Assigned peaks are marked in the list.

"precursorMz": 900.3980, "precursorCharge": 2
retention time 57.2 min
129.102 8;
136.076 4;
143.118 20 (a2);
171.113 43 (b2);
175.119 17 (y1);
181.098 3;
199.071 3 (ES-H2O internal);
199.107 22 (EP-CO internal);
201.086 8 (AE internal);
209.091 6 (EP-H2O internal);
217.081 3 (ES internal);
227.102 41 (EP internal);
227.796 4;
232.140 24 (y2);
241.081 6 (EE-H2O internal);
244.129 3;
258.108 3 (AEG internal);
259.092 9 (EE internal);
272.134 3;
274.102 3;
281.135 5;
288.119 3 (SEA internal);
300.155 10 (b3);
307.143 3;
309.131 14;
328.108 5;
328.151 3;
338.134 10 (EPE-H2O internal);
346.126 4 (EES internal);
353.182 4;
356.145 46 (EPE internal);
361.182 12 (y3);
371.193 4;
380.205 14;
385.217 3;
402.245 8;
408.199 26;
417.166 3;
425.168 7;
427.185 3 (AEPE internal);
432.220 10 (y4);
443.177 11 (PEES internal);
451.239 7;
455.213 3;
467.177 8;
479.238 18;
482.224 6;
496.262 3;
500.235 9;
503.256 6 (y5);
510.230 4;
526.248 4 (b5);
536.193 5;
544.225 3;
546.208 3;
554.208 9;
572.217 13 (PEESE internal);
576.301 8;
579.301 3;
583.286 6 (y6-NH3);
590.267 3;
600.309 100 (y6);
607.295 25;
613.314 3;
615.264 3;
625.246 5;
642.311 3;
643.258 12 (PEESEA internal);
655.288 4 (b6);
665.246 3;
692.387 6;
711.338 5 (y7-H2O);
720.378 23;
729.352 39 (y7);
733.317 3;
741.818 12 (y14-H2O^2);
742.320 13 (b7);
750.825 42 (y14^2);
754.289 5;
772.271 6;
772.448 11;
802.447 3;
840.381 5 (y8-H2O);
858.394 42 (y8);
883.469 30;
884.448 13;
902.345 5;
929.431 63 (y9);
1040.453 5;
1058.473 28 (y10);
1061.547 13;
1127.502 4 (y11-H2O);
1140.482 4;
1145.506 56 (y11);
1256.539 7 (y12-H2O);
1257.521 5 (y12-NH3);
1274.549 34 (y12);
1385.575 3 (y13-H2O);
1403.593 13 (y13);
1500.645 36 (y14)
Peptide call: VAEPEESEAEEPAAEGR
Assignment confidence: 0.99
Calculated mass: 1798.7857 Da
Mass error: -2.4 ppm
Matched intensity: 69%
Backbone bonds with an ion: 15 of 16
Protein's organism: Mus musculus
Precursor neutral mass: 1798.781 Da
Residues whose order the peaks leave open: V1-A2

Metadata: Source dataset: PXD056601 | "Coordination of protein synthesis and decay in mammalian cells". Species of origin: Mus musculus. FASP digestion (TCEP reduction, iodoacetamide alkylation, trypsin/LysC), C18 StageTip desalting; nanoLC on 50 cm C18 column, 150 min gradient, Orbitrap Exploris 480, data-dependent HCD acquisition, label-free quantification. Protein cleavage by trypsin. The mass spectrometer used was Orbitrap Exploris 480, with HCD as the fragmentation method.